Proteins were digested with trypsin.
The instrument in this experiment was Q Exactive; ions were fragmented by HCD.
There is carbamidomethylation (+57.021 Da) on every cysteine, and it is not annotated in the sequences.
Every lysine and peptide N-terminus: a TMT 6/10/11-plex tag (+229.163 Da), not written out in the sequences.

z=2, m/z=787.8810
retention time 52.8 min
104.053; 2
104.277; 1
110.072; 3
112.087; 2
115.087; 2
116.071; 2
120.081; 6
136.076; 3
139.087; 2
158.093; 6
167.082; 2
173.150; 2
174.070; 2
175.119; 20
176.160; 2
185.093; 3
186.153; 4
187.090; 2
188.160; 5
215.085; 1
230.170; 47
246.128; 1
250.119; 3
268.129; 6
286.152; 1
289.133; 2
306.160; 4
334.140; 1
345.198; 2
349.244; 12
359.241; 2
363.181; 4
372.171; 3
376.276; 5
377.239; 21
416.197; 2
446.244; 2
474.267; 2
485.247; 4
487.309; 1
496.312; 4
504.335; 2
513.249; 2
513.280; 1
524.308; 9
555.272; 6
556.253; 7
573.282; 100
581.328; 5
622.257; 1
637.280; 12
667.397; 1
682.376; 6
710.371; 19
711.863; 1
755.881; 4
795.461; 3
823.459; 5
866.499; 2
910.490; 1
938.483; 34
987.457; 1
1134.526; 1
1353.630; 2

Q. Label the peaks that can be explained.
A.
y1 +R: 175.119
y2 +M: 306.160
y5 +PSM[Oxidation]: 637.280
b1 +F: 377.239
b2 +F: 524.308
b3 +G: 581.328
b4 +E: 710.371
b5 +I: 823.459
b6 +D: 938.483
y1-NH3: 158.093
y2-NH3: 289.133
y5-CH4SO: 573.282
y9-CH4SO: 987.457
y10-CH4SO: 1134.526
a1: 349.244
a2: 496.312
a4: 682.376
a5: 795.461
a6: 910.490
parent-CH4SO^2: 755.881
internal FGE: 334.140
imm(M): 104.053
imm(R-NH3): 112.087
imm(F): 120.081
cleaved tag: 230.170

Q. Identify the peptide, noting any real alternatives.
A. FFGEIDPSM[Oxidation]MR
Confidence: near certain

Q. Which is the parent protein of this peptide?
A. Voltage-dependent calcium channel subunit alpha-2/delta-1 (Cacna2d1, O08532), residues 874 to 884.